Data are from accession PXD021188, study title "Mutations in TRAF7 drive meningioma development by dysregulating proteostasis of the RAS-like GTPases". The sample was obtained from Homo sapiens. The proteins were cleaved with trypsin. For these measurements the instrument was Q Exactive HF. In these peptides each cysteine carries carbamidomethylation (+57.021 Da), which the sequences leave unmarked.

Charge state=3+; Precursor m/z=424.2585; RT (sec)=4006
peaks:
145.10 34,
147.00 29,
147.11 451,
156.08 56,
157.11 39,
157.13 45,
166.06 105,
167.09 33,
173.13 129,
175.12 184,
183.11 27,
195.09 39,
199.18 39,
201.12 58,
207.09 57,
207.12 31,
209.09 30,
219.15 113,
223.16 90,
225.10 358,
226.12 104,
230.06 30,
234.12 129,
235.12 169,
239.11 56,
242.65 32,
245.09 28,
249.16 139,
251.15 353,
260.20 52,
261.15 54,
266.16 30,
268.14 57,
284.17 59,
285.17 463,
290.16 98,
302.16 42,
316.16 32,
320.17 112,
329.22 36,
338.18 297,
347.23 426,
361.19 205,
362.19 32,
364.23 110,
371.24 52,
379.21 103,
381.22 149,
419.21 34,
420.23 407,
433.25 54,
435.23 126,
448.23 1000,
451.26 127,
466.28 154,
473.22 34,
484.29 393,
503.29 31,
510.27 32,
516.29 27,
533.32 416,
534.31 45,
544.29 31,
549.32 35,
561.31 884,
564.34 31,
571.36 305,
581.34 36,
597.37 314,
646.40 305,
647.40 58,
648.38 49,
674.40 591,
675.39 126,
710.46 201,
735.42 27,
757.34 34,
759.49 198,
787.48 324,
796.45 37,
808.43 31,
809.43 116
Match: RQYLLLHSLK
Chance of being right: 0.99
Formula: C59H99N17O14 | Intensity explained: 71% | Bond coverage: 8 of 9 | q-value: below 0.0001 | Protein's organism: Homo sapiens
Peak identities:
ion	m/z
y1	147.11
y2	260.20
y3	347.23
y4	484.29
y4^2+	242.65
y5	597.37
y6	710.46
b2	285.17
b3	448.23
b4	561.31
b5	674.40
b6	787.48
y3-18	329.22
y4-18	466.28
y9-17^2+	549.32
b2-17	268.14
b4-17	544.29
a3	420.23
a4	533.32
a5	646.40
a6	759.49
internal SL-28	173.13
internal SL-18	183.11
internal SL	201.12
internal HS-18	207.09
internal LH-28	223.16
internal HS	225.10
internal LH	251.15
internal LHS-18	320.17
internal LHS	338.18
internal LLH	364.23
internal LLHS	451.26